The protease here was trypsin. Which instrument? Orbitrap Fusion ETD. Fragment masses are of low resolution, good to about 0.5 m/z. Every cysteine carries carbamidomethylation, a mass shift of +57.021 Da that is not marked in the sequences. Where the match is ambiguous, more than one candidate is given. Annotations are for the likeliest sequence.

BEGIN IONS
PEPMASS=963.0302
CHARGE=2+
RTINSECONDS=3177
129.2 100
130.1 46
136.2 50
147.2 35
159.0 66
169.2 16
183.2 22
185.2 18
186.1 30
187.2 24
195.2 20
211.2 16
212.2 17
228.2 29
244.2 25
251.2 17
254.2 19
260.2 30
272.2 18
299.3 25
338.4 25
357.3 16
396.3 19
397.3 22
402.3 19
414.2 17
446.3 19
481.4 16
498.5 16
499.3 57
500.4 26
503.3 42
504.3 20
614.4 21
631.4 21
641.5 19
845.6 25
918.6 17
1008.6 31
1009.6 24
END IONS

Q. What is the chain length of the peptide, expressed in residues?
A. 16 residues.

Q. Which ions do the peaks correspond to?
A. 147.2 -> y1 +K | 260.2 -> y2 +L | 446.3 -> y3 +W | 503.3 -> y4 +G | 631.4 -> y5 +Q | 845.6 -> y7 +TL | 1008.6 -> y8 +Y | 228.2 -> b2 +KV | 641.5 -> b6 | 129.2 -> y1-18 | 614.4 -> y5-17 | 211.2 -> b2-17 | 338.4 -> b3-18 | 396.3 -> b4-17 | 498.5 -> a5 | 136.2 -> immonium Y | 159.0 -> immonium W | 1009.6 -> y8 iso1

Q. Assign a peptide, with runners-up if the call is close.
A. {"KVQGLDYLYTLQGWLK": "99%"}

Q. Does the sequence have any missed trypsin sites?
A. After K1; 1 in total.

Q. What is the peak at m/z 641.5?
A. m/z 641.5 represents b6, namely the first 6 residues (KVQGLD), charge 1+.

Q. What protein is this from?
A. RHS repeat-associated core domain-containing protein (BWK62_00010, A0A246GE63, Flavobacterium columnare), residues 2536 to 2551.